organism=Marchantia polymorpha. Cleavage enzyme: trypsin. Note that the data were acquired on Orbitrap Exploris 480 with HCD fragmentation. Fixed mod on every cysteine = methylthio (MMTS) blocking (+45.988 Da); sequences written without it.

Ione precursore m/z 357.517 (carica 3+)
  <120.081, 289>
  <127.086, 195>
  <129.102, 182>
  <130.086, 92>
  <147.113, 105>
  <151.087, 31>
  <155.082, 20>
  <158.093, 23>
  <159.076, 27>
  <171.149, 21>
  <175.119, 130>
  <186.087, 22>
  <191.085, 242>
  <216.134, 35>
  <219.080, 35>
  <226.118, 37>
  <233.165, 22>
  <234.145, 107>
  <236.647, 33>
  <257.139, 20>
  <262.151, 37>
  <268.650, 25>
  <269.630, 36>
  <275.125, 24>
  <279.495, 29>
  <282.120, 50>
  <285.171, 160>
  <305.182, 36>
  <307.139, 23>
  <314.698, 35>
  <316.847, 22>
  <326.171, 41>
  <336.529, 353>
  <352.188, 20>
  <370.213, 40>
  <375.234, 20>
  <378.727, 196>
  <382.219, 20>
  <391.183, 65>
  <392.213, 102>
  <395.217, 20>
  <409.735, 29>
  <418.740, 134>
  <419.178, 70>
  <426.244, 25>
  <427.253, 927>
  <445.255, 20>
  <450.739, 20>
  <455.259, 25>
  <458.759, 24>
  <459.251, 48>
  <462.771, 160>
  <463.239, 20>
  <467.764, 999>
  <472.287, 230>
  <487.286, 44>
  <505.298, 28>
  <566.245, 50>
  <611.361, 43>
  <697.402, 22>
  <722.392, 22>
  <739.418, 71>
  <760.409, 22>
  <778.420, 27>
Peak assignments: 147.11 -> y1 +K; 234.15 -> y2 +S; 305.18 -> y3 +A; 392.21 -> y4 +S; 505.30 -> y5 +L; 395.22 -> y7^2+ +HF; 282.12 -> b3 +GSH; 419.18 -> b4 +H; 566.25 -> b5 +F; 129.10 -> y1-H2O; 130.09 -> y1-NH3; 216.13 -> y2-H2O; 487.29 -> y5-H2O; 391.18 -> a4; 120.08 -> Imm-F
Best match: GSHHFLSASK
How sure: almost certain, 99%
Chemical formula: C47H71N15O14
Theoretical neutral mass: 1069.5305 Da
Explained intensity: 21%
Backbone bonds with an ion: 7 of 9
Precursor neutral mass: 1069.529 Da
Specificity: one end was not made by the enzyme